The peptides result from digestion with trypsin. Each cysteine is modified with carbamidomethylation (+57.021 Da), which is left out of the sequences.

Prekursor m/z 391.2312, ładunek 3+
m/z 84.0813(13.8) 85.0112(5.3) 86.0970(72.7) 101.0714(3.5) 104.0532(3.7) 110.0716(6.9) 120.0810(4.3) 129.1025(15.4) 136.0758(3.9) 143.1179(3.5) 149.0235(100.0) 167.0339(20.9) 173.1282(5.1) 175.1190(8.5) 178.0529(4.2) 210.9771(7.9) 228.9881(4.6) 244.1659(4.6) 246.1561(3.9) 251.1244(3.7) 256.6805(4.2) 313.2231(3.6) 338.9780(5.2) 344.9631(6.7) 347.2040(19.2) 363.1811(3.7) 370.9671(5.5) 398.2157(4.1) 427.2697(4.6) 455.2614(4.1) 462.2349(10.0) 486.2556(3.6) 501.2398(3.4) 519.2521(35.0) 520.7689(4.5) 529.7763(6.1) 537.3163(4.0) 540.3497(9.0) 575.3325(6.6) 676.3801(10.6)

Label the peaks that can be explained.
imm(K-NH3) = 84.0813; imm(L/I) = 86.0970; imm(Q) = 101.0714; y1 = 175.1190; y2 = 246.1561; y5-H2O++ = 251.1244; y3 = 347.2040; int KQLG = 427.2697; y4 = 462.2349; y5-H2O = 501.2398; y5 = 519.2521; b5 = 540.3497

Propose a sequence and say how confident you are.
* LKQLGLGDTAR (confidence 99%)

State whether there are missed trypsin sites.
The chain stayed uncut after K2, which makes 1.

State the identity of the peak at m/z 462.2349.
m/z 462.2349 is due to y4, that is, the last 4 residues (DTAR), charge 1+.

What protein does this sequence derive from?
Putative pyruvate, phosphate dikinase regulatory protein (O05337), residues 212 to 222; the same sequence is also encoded elsewhere (other genes: 1).